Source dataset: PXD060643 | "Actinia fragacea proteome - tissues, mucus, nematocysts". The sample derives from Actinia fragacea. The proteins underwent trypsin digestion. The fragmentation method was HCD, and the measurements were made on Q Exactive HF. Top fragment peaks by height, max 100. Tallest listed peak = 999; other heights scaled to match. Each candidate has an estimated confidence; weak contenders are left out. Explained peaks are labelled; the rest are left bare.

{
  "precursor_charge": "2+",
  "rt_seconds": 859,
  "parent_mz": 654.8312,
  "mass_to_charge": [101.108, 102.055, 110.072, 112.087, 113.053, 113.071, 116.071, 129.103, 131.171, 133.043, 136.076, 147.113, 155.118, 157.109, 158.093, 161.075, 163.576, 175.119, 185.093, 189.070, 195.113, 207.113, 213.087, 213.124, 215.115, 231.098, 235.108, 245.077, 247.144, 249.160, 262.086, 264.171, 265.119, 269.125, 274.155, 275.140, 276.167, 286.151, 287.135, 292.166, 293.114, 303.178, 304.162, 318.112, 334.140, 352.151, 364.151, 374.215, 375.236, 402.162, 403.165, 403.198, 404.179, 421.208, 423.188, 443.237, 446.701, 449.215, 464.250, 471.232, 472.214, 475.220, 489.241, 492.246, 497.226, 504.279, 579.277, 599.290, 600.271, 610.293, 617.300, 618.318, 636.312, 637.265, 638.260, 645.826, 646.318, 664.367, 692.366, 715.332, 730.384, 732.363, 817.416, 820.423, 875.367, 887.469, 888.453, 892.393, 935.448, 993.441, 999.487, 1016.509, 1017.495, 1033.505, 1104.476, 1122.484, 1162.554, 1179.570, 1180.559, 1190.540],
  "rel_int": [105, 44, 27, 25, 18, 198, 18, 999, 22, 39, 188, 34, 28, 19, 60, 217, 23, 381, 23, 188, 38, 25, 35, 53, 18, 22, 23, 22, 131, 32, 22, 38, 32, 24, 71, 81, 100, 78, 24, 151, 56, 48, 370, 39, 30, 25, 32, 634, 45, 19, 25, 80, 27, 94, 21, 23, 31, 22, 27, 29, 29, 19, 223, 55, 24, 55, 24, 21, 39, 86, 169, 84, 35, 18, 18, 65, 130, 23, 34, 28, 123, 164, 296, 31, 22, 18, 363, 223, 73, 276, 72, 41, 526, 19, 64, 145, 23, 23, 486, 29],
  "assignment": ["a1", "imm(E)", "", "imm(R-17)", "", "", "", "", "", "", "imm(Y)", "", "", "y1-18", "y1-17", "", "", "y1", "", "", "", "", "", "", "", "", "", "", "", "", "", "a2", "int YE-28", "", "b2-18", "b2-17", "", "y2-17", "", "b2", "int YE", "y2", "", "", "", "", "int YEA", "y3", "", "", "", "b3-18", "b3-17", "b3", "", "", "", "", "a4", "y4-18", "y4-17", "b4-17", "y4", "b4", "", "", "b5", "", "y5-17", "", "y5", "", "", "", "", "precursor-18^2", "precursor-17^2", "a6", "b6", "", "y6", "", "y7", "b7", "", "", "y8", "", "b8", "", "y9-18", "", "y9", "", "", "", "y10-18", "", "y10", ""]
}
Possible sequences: {"KYEASLQN(deam)AQR": "confident, 99%"}
Explained intensity: 53% | Cleavages seen: 10 of 10 | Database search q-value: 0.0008 | Protein match: Major antigen-like (LOC116302485, A0A6P8ILG1) | Position in protein: 252-262 | Observed mass: 1307.648 Da